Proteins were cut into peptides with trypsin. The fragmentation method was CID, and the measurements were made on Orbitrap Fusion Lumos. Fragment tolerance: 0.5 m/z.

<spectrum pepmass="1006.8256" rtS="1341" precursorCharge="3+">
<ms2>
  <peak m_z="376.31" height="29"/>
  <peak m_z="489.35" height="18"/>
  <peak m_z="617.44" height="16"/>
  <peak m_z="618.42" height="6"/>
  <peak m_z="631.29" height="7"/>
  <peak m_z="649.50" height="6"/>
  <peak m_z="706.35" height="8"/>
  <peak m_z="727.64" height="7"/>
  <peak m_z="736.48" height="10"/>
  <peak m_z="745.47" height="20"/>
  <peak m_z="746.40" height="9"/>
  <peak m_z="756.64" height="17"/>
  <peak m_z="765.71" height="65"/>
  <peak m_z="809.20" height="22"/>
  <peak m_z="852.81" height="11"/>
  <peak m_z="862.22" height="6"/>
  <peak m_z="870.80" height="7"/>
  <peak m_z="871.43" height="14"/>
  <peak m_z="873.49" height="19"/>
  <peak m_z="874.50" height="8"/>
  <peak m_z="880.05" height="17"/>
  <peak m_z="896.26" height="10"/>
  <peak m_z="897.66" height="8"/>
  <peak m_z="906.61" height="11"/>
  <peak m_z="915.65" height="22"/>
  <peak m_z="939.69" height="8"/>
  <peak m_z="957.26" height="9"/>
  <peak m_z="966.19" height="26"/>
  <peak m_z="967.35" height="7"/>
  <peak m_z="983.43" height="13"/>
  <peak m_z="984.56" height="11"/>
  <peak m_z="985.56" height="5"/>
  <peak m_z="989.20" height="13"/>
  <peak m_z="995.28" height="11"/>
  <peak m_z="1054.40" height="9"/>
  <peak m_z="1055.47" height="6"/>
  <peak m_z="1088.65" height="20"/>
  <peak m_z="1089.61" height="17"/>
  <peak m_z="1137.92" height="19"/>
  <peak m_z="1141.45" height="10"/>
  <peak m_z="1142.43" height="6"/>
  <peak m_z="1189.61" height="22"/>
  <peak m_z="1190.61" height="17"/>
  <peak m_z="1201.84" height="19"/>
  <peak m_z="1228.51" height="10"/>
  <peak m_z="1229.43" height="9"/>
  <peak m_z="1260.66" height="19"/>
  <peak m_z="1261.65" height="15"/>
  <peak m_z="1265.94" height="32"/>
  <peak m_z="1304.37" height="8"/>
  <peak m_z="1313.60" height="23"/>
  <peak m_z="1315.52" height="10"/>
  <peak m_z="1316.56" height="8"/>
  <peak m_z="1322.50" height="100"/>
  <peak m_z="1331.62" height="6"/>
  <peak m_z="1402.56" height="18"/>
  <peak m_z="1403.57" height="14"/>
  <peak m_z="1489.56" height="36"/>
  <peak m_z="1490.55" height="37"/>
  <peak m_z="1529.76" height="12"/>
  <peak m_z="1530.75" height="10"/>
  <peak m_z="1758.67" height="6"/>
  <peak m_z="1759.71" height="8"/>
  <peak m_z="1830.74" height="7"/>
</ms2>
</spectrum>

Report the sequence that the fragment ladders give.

With a charge of 3+, the precursor at m/z 1006.8256 amounts to 3017.455 Da as a neutral molecule.

y ions: C-terminus first, starting mass water plus a proton (19.018):
y1 376.31: +357.29 = K(+229.16)
y2 489.35: +113.04 = L/I
y3 617.44: +128.09 = Q
y4 745.47: +128.03 = Q
y5 873.49: +128.02 = Q
y7 1088.65: +215.16 = a gap, perhaps N + T, or Q + S
y8 1189.61: +100.96 = T
y9 1260.66: +71.05 = A
y10 1331.62: +70.96 = A
y12 1529.76: +198.14 = a gap, perhaps P + T, or V + V
Last y ion to MH+: 1488.70 = an open gap

b series read N-terminus first; origin at a proton (1.007):
b? 706.35: +705.34 = an open gap
b? 1054.40: +348.05 = an open gap
b? 1141.45: +87.05 = S
b? 1228.51: +87.06 = S
b? 1315.52: +87.01 = S
b? 1402.56: +87.04 = S
b? 1489.56: +87.00 = S
b? 1758.67: +269.11 = a gap, perhaps L/I + R

So far the sequence reads (705.34 Da)(348.05 Da)SSSSS(198.14 Da)AAT(215.16 Da)QQQLK[+229.1629], with masses in place of the unread parts. Mass does not tell L from I, so L stands for either.

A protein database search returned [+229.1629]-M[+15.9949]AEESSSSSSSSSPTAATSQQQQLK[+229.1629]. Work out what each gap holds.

705.34: [+229.1629]-M[+15.9949]AEE, 705.321 by calculation
348.05: SSSS, 348.128 by calculation
198.14: PT, 198.100 by calculation
215.16: SQ, 215.091 by calculation
The peptide's calculated mass is 3017.450 Da.

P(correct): 99%
Fragment ions:
y1 376.31
y2 489.35
y3 617.44
y4 745.47
y5 873.49
y7 1088.65
y8 1189.61
y9 1260.66
y9^2+ 631.29
y10 1331.62
y12 1529.76
y12^2+ 765.71
y13^2+ 809.20
y14^2+ 852.81
y15^2+ 896.26
y16^2+ 939.69
y17^2+ 983.43
b4 706.35
b8 1054.40
b9 1141.45
b10 1228.51
b11 1315.52
b12 1402.56
b13 1489.56
b16 1758.67
b16^2+ 880.05
b17^2+ 915.65
b18^2+ 966.19
b21^2+ 1137.92
b22^2+ 1201.84
b23^2+ 1265.94
b24^2+ 1322.50
y12-H2O^2+ 756.64
b6-H2O 862.22
b13-H2O^2+ 736.48
b16-H2O^2+ 870.80
b17-H2O^2+ 906.61
y3 M+1 618.42
y4 M+1 746.40
y5 M+1 874.50
b8 M+1 1055.47
y7 M+1 1089.61
b9 M+1 1142.43
y8 M+1 1190.61
b10 M+1 1229.43
y9 M+1 1261.65
b11 M+1 1316.56
b12 M+1 1403.57
b13 M+1 1490.55
y12 M+1 1530.75